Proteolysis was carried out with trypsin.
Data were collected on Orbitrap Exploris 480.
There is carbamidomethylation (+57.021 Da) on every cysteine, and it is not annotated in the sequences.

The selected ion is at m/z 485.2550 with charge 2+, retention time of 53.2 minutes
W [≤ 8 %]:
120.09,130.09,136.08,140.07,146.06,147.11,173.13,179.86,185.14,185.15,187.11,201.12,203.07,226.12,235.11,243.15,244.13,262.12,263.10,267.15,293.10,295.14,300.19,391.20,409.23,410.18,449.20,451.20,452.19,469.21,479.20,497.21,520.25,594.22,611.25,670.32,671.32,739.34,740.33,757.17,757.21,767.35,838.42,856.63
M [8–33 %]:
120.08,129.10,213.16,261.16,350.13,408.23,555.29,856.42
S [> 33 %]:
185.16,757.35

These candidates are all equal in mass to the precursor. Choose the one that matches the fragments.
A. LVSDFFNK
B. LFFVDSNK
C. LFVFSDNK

LVSDFFNK, option A. Totals of matched b and y ions: 9 for A, 4 for B and 3 for C.

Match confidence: almost certain
Fragment annotation: y1 = 147.11; y2 = 261.16; y3 = 408.23; y4 = 555.29; y5 = 670.32; y6 = 757.35; y7 = 856.42; b2 = 213.16; b3 = 300.19; y1-H2O = 129.10; y1-NH3 = 130.09; y2-H2O = 243.15; y2-NH3 = 244.13; y3-NH3 = 391.20; y6-H2O = 739.34; y6-NH3 = 740.33; y7-H2O = 838.42; a2 = 185.16; internal VS = 187.11; internal SD = 203.07; internal DF-CO = 235.11; internal FN = 262.12; internal DF = 263.10; internal FF-CO = 267.15; internal FF = 295.14; internal SDF = 350.13; internal VSDF = 449.20; internal SDFF = 497.21; Imm-F = 120.08